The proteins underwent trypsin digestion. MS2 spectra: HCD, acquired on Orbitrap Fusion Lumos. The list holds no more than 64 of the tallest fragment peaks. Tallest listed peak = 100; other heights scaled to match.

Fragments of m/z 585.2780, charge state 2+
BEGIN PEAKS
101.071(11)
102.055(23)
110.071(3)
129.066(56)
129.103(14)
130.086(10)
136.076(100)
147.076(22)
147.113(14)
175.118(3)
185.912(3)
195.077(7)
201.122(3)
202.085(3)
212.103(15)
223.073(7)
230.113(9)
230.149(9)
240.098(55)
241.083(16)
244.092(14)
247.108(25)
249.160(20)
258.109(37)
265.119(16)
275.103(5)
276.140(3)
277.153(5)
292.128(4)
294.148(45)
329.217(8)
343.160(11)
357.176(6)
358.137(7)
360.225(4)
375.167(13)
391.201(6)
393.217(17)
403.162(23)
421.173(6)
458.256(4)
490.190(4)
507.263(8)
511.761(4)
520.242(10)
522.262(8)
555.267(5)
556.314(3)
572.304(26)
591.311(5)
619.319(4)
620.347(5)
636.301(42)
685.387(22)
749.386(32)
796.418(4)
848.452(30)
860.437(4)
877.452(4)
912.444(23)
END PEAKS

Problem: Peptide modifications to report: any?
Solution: Yes. What should be reported: oxidation on M8.

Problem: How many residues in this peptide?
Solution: A total of 9 residues.

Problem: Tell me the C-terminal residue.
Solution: Lysine (K)

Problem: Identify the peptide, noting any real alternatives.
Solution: EQYINEVM[Oxidation]K (99%)

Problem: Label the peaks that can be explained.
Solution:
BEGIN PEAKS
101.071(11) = immonium Q
102.055(23) = a1
110.071(3) = unknown
129.066(56) = unknown
129.103(14) = y1-18
130.086(10) = y1-17
136.076(100) = immonium Y
147.076(22) = unknown
147.113(14) = y1
175.118(3) = unknown
185.912(3) = unknown
195.077(7) = unknown
201.122(3) = unknown
202.085(3) = unknown
212.103(15) = unknown
223.073(7) = unknown
230.113(9) = a2
230.149(9) = y2-64
240.098(55) = b2-18
241.083(16) = b2-17
244.092(14) = internal-NE
247.108(25) = unknown
249.160(20) = internal-YI-28
258.109(37) = b2
265.119(16) = unknown
275.103(5) = unknown
276.140(3) = y2-18
277.153(5) = internal-YI
292.128(4) = internal-QY
294.148(45) = y2
329.217(8) = y3-64
343.160(11) = internal-NEV
357.176(6) = internal-INE
358.137(7) = unknown
360.225(4) = unknown
375.167(13) = unknown
391.201(6) = internal-YIN
393.217(17) = y3
403.162(23) = b3-18
421.173(6) = b3
458.256(4) = unknown
490.190(4) = unknown
507.263(8) = unknown
511.761(4) = unknown
520.242(10) = internal-YINE
522.262(8) = y4
555.267(5) = unknown
556.314(3) = unknown
572.304(26) = y5-64
591.311(5) = unknown
619.319(4) = unknown
620.347(5) = unknown
636.301(42) = y5
685.387(22) = y6-64
749.386(32) = y6
796.418(4) = unknown
848.452(30) = y7-64
860.437(4) = unknown
877.452(4) = unknown
912.444(23) = y7
END PEAKS

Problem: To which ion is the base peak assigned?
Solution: The ion immonium Y accounts for m/z 136.076: the immonium ion of tyrosine.

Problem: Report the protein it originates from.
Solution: Parasite-infected erythrocyte surface protein (PF3D7_0501200, Q8I488), residues 345 to 353.

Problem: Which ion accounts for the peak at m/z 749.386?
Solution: The ion y6 gives the peak at m/z 749.386; it corresponds to the last 6 residues (INEVMK), charge 1+.

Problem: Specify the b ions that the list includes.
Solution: b2 and b3.